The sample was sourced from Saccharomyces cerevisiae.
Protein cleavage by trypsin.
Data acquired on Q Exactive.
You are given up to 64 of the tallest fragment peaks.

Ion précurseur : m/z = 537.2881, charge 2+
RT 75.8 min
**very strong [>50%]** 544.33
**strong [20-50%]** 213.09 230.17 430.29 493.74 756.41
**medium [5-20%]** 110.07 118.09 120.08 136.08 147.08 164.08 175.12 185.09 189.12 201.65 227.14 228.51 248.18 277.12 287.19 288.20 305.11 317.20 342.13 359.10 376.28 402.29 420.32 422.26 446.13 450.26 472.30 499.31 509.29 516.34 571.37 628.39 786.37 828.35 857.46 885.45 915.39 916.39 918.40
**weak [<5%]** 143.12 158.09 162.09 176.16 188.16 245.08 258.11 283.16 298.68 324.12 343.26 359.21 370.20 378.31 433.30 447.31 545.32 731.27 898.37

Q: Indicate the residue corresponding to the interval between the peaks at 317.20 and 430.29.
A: Observed 113.09, residue mass 113.08, matched to leucine or isoleucine (L/I).

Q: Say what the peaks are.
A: 118.09 is y1 +V; 189.12 is y2 +A; 317.20 is b1 +[TMT6plex]-S; 430.29 is b2 +I; 544.33 is b3 +N; 756.41 is b5 +PD; 885.45 is b6 +E; 402.29 is a2; 516.34 is a3; 857.46 is a6; 324.12 is int. PDE-H2O; 342.13 is int. PDE; 230.17 is tag ion

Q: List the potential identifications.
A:
* [TMT6plex]-SINPDEAV 0.98

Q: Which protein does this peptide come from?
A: Ribosome-associated molecular chaperone SSB2 (SSB2, P40150), residues 365 to 372 (shared; other genes: 5).

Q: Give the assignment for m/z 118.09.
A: The peak at m/z 118.09 is assigned to y1, which represents the last residue (V), charge 1+.